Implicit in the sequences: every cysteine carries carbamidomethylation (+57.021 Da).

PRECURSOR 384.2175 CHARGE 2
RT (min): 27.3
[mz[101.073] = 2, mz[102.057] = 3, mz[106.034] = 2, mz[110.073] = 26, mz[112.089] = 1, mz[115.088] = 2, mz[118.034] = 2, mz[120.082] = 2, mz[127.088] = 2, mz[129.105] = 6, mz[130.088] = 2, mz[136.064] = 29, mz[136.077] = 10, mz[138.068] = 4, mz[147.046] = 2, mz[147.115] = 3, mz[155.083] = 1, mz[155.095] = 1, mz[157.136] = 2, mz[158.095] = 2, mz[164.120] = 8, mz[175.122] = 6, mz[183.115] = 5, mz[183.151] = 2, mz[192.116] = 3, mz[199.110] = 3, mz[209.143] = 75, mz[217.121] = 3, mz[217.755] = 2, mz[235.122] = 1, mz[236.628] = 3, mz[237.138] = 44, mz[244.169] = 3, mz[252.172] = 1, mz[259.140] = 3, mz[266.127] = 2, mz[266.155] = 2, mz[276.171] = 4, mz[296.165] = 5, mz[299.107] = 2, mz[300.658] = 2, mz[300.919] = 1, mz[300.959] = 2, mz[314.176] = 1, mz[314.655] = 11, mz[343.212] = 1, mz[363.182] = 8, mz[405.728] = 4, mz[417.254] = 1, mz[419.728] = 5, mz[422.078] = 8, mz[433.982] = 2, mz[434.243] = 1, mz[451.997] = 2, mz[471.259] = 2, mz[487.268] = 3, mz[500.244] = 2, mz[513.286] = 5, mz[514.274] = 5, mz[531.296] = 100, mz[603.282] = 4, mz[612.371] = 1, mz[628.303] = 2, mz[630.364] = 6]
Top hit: HVPTTGR
Confidence: 95%
Chemical formula: C32H54N12O10
Calculated monoisotopic mass: 766.4086 Da
Precursor mass error: +15.4 ppm
Explained intensity: 60%
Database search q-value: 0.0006
Organism: Carnobacterium maltaromaticum
Cleavage: one end was not made by the enzyme
Matched peaks:
110.073 H immonium
112.089 R-NH3 immonium
158.095 y1-NH3+
175.122 y1+
199.110 internal PT
209.143 a2+
237.138 b2+
266.155 y5++
434.243 y4+
513.286 y5-H2O+
514.274 y5-NH3+
531.296 y5+
630.364 y6+

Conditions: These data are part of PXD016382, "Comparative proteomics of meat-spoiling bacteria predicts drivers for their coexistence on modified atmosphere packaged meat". Sample details: material: bacterial cells; medium: meat simulation medium; time: exponential growth phase. Digestion protease: trypsin. Fragmentation by HCD; spectra measured on Q Exactive HF-X.